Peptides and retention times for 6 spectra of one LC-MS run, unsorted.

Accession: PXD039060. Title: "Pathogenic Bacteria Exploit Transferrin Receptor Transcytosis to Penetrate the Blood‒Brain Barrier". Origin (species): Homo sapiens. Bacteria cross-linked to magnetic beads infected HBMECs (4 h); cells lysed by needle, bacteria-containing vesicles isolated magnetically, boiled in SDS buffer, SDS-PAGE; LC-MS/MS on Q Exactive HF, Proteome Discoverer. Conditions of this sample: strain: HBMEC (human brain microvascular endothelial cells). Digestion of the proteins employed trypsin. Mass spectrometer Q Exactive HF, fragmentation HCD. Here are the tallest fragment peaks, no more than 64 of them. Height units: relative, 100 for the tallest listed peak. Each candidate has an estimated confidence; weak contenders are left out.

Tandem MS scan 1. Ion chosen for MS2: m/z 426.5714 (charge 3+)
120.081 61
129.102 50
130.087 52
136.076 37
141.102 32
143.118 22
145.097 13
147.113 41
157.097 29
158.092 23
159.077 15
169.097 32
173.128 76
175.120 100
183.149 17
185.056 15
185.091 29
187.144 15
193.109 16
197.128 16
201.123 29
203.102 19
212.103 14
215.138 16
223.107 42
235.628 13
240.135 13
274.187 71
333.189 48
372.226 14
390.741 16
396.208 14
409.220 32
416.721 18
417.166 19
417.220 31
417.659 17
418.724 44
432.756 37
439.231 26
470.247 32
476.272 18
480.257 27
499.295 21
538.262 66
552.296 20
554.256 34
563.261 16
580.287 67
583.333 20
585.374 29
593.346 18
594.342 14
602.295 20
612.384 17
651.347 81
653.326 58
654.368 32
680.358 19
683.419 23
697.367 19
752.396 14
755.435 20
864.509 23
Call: APSASPLALHASR (99%)
Marked peaks:
120.081 61 unknown
129.102 50 unknown
130.087 52 unknown
136.076 37 unknown
141.102 32 a2
143.118 22 unknown
145.097 13 unknown
147.113 41 unknown
157.097 29 unknown
158.092 23 y1-17
159.077 15 unknown
169.097 32 b2
173.128 76 unknown
175.120 100 y1
183.149 17 unknown
185.056 15 unknown
185.091 29 unknown
187.144 15 unknown
193.109 16 unknown
197.128 16 unknown
201.123 29 unknown
203.102 19 unknown
212.103 14 unknown
215.138 16 unknown
223.107 42 unknown
235.628 13 y4^2
240.135 13 unknown
274.187 71 unknown
333.189 48 y3
372.226 14 unknown
390.741 16 unknown
396.208 14 unknown
409.220 32 int(LHAS)
416.721 18 unknown
417.166 19 unknown
417.220 31 unknown
417.659 17 unknown
418.724 44 unknown
432.756 37 y8^2
439.231 26 unknown
470.247 32 y4
476.272 18 y9^2
480.257 27 unknown
499.295 21 unknown
538.262 66 unknown
552.296 20 b12^2
554.256 34 unknown
563.261 16 unknown
580.287 67 unknown
583.333 20 y5
585.374 29 unknown
593.346 18 unknown
594.342 14 unknown
602.295 20 unknown
612.384 17 unknown
651.347 81 unknown
653.326 58 unknown
654.368 32 y6
680.358 19 unknown
683.419 23 unknown
697.367 19 unknown
752.396 14 unknown
755.435 20 unknown
864.509 23 y8
RT (min): 23.0

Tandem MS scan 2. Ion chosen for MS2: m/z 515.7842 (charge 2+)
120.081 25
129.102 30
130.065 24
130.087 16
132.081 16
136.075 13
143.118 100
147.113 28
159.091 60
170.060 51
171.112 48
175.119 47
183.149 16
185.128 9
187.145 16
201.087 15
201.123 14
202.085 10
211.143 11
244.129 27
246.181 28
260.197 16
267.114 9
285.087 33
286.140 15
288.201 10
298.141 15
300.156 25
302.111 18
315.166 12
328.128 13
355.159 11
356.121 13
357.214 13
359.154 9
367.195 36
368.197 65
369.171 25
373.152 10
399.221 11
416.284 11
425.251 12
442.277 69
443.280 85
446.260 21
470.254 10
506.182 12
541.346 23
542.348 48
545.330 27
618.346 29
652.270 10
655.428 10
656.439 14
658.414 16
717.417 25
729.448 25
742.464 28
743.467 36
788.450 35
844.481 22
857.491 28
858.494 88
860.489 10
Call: WDAIVAEVK (99%)
Marked peaks:
120.081 25 unknown
129.102 30 y1-18
130.065 24 unknown
130.087 16 y1-17
132.081 16 unknown
136.075 13 unknown
143.118 100 unknown
147.113 28 y1
159.091 60 immonium W
170.060 51 unknown
171.112 48 unknown
175.119 47 unknown
183.149 16 unknown
185.128 9 unknown
187.145 16 unknown
201.087 15 unknown
201.123 14 unknown
202.085 10 unknown
211.143 11 unknown
244.129 27 unknown
246.181 28 y2
260.197 16 unknown
267.114 9 unknown
285.087 33 unknown
286.140 15 unknown
288.201 10 unknown
298.141 15 unknown
300.156 25 unknown
302.111 18 b2
315.166 12 unknown
328.128 13 unknown
355.159 11 unknown
356.121 13 unknown
357.214 13 y3-18
359.154 9 unknown
367.195 36 unknown
368.197 65 unknown
369.171 25 unknown
373.152 10 b3
399.221 11 unknown
416.284 11 unknown
425.251 12 unknown
442.277 69 unknown
443.280 85 unknown
446.260 21 y4
470.254 10 unknown
506.182 12 unknown
541.346 23 unknown
542.348 48 unknown
545.330 27 y5
618.346 29 unknown
652.270 10 unknown
655.428 10 unknown
656.439 14 unknown
658.414 16 y6
717.417 25 unknown
729.448 25 y7
742.464 28 unknown
743.467 36 unknown
788.450 35 unknown
844.481 22 y8
857.491 28 unknown
858.494 88 unknown
860.489 10 unknown
RT (min): 39.3

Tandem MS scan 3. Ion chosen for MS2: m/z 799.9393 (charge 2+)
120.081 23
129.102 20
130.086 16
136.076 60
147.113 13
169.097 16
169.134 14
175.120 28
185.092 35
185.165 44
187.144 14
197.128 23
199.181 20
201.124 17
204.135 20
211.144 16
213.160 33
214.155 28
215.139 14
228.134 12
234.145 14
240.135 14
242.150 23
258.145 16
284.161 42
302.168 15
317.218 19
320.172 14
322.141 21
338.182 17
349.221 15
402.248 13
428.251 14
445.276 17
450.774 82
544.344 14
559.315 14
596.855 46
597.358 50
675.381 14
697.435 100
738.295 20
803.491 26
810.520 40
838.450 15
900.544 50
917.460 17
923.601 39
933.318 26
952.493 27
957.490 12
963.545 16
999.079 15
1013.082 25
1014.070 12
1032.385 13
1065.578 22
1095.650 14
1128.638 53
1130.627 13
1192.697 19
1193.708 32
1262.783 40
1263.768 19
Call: VLTGYLNYMVQLGK (99%)
Marked peaks:
120.081 23 unknown
129.102 20 y1-18
130.086 16 y1-17
136.076 60 immonium Y
147.113 13 y1
169.097 16 unknown
169.134 14 unknown
175.120 28 unknown
185.092 35 unknown
185.165 44 a2
187.144 14 unknown
197.128 23 unknown
199.181 20 unknown
201.124 17 unknown
204.135 20 y2
211.144 16 unknown
213.160 33 b2
214.155 28 unknown
215.139 14 unknown
228.134 12 unknown
234.145 14 unknown
240.135 14 unknown
242.150 23 unknown
258.145 16 unknown
284.161 42 unknown
302.168 15 unknown
317.218 19 y3
320.172 14 unknown
322.141 21 int(TGY)
338.182 17 unknown
349.221 15 unknown
402.248 13 unknown
428.251 14 y4-17
445.276 17 y4
450.774 82 unknown
544.344 14 y5
559.315 14 unknown
596.855 46 unknown
597.358 50 unknown
675.381 14 y6
697.435 100 unknown
738.295 20 unknown
803.491 26 unknown
810.520 40 unknown
838.450 15 y7
900.544 50 unknown
917.460 17 unknown
923.601 39 unknown
933.318 26 unknown
952.493 27 y8
957.490 12 unknown
963.545 16 unknown
999.079 15 unknown
1013.082 25 unknown
1014.070 12 unknown
1032.385 13 unknown
1065.578 22 y9
1095.650 14 unknown
1128.638 53 unknown
1130.627 13 unknown
1192.697 19 unknown
1193.708 32 unknown
1262.783 40 unknown
1263.768 19 unknown
Likely interfering peptide: DRDNDSDDVESNLLLPAGIALR (3+), giving 175.120 = y1; 697.435 = y7; 810.520 = y8; 923.601 = y9; 933.318 = b8; 1032.385 = b9
RT (min): 55.4

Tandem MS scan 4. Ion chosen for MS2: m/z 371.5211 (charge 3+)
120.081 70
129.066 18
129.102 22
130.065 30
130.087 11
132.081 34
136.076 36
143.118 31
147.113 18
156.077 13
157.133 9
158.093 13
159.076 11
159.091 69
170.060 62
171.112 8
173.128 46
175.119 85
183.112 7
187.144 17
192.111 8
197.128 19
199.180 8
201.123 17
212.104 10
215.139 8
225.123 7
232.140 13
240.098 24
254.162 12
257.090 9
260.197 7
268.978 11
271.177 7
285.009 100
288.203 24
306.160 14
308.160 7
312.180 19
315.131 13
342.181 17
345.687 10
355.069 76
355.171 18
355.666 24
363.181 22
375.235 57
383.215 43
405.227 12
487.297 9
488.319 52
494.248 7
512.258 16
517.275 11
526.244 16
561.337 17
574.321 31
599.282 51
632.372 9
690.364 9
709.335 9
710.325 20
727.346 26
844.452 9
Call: EERVSEAHR (99%)
Marked peaks:
120.081 70 unknown
129.066 18 unknown
129.102 22 unknown
130.065 30 unknown
130.087 11 unknown
132.081 34 unknown
136.076 36 unknown
143.118 31 unknown
147.113 18 unknown
156.077 13 unknown
157.133 9 unknown
158.093 13 y1-17
159.076 11 unknown
159.091 69 unknown
170.060 62 unknown
171.112 8 unknown
173.128 46 unknown
175.119 85 y1
183.112 7 unknown
187.144 17 unknown
192.111 8 y3^2
197.128 19 unknown
199.180 8 unknown
201.123 17 unknown
212.104 10 unknown
215.139 8 unknown
225.123 7 unknown
232.140 13 unknown
240.098 24 unknown
254.162 12 unknown
257.090 9 unknown
260.197 7 unknown
268.978 11 unknown
271.177 7 unknown
285.009 100 unknown
288.203 24 unknown
306.160 14 unknown
308.160 7 unknown
312.180 19 y2
315.131 13 unknown
342.181 17 unknown
345.687 10 unknown
355.069 76 unknown
355.171 18 unknown
355.666 24 unknown
363.181 22 unknown
375.235 57 unknown
383.215 43 y3
405.227 12 unknown
487.297 9 unknown
488.319 52 unknown
494.248 7 y4-18
512.258 16 y4
517.275 11 unknown
526.244 16 unknown
561.337 17 unknown
574.321 31 unknown
599.282 51 unknown
632.372 9 unknown
690.364 9 unknown
709.335 9 unknown
710.325 20 unknown
727.346 26 unknown
844.452 9 unknown
RT (min): 20.5

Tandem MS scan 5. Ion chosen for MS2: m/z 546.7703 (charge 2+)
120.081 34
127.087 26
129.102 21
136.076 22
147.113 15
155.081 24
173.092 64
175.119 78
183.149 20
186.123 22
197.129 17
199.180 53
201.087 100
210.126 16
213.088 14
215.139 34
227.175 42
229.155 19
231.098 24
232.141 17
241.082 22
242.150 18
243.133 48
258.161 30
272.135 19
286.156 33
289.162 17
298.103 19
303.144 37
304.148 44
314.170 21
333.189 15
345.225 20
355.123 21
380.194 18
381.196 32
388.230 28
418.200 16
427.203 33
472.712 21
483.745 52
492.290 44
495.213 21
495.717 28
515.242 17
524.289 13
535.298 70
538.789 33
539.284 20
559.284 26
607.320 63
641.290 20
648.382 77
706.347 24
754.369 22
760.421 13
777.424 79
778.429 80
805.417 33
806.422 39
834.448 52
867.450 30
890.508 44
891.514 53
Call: EEGGLDFLGR (99%)
Marked peaks:
120.081 34 immonium F
127.087 26 unknown
129.102 21 unknown
136.076 22 unknown
147.113 15 unknown
155.081 24 unknown
173.092 64 unknown
175.119 78 y1
183.149 20 unknown
186.123 22 unknown
197.129 17 unknown
199.180 53 unknown
201.087 100 unknown
210.126 16 unknown
213.088 14 unknown
215.139 34 unknown
227.175 42 unknown
229.155 19 unknown
231.098 24 a2
232.141 17 y2
241.082 22 b2-18
242.150 18 unknown
243.133 48 unknown
258.161 30 unknown
272.135 19 unknown
286.156 33 unknown
289.162 17 unknown
298.103 19 b3-18
303.144 37 unknown
304.148 44 unknown
314.170 21 unknown
333.189 15 unknown
345.225 20 y3
355.123 21 b4-18
380.194 18 unknown
381.196 32 unknown
388.230 28 unknown
418.200 16 unknown
427.203 33 unknown
472.712 21 unknown
483.745 52 unknown
492.290 44 y4
495.213 21 unknown
495.717 28 unknown
515.242 17 unknown
524.289 13 unknown
535.298 70 unknown
538.789 33 unknown
539.284 20 unknown
559.284 26 unknown
607.320 63 y5
641.290 20 unknown
648.382 77 unknown
706.347 24 unknown
754.369 22 unknown
760.421 13 unknown
777.424 79 y7
778.429 80 y7+i
805.417 33 unknown
806.422 39 unknown
834.448 52 y8
867.450 30 unknown
890.508 44 unknown
891.514 53 unknown
RT (min): 43.2

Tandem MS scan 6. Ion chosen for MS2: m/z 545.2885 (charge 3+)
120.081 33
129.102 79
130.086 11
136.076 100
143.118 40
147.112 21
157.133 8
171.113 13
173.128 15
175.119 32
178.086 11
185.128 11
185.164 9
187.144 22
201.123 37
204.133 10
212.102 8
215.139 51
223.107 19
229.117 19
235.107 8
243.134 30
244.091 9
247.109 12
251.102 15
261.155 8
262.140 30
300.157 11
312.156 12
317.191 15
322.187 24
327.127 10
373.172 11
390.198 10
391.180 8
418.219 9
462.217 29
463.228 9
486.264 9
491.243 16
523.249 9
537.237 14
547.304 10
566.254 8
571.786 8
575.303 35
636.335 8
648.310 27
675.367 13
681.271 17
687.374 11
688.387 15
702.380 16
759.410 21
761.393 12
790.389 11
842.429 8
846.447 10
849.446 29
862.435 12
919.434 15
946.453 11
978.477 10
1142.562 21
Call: YSLKPNDQILAEDK (99%)
Marked peaks:
120.081 33 unknown
129.102 79 y1-18
130.086 11 y1-17
136.076 100 immonium Y
143.118 40 unknown
147.112 21 y1
157.133 8 unknown
171.113 13 unknown
173.128 15 unknown
175.119 32 unknown
178.086 11 unknown
185.128 11 unknown
185.164 9 unknown
187.144 22 unknown
201.123 37 unknown
204.133 10 unknown
212.102 8 unknown
215.139 51 unknown
223.107 19 a2
229.117 19 unknown
235.107 8 unknown
243.134 30 unknown
244.091 9 unknown
247.109 12 unknown
251.102 15 b2
261.155 8 unknown
262.140 30 y2
300.157 11 unknown
312.156 12 unknown
317.191 15 unknown
322.187 24 unknown
327.127 10 int(PND)
373.172 11 y3-18
390.198 10 unknown
391.180 8 y3
418.219 9 unknown
462.217 29 y4
463.228 9 unknown
486.264 9 unknown
491.243 16 unknown
523.249 9 unknown
537.237 14 unknown
547.304 10 unknown
566.254 8 unknown
571.786 8 y10^2
575.303 35 y5
636.335 8 unknown
648.310 27 unknown
675.367 13 unknown
681.271 17 unknown
687.374 11 unknown
688.387 15 y6
702.380 16 unknown
759.410 21 unknown
761.393 12 unknown
790.389 11 unknown
842.429 8 unknown
846.447 10 unknown
849.446 29 unknown
862.435 12 unknown
919.434 15 unknown
946.453 11 b8
978.477 10 unknown
1142.562 21 y10
RT (min): 30.2